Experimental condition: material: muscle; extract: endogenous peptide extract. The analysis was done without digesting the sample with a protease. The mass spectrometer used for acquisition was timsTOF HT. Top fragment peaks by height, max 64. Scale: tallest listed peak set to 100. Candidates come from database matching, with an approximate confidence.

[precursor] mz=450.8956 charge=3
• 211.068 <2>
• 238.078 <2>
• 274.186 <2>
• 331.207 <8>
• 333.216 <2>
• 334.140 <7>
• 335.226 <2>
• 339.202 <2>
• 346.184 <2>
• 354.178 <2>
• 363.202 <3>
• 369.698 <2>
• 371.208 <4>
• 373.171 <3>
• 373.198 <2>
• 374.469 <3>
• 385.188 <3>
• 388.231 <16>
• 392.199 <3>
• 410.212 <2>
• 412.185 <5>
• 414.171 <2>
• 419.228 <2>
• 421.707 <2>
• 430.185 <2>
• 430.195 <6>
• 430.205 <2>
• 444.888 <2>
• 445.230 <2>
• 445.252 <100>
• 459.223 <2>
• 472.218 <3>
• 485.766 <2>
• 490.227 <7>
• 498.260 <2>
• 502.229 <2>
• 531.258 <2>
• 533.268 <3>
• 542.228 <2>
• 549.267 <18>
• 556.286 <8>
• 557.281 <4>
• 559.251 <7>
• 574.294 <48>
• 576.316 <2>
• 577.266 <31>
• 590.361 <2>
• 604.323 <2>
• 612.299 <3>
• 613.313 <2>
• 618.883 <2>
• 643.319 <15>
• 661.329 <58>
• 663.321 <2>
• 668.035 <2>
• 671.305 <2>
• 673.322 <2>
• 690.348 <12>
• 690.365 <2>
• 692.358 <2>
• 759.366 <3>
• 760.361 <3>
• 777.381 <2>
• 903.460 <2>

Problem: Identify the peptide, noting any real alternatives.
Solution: DKGEFLSEGGGVR (secure)

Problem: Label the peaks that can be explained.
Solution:
274.186,y2
331.207,y3
334.140,internal GEF
371.208,y4-NH3
388.231,y4
412.185,b4-H2O
430.195,b4
444.888,parent-H2O 3+
445.252,y5
502.229,b10-NH3 2+
549.267,a5
556.286,y6-H2O
559.251,b5-H2O
574.294,y6
577.266,b5
643.319,y7-H2O
661.329,y7
673.322,b6-NH3
690.348,b6
759.366,b7-H2O
760.361,b7-NH3
777.381,b7
903.460,y9-H2O

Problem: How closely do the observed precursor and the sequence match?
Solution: The m/z calculates to 450.8931, so the error is +5.5 ppm.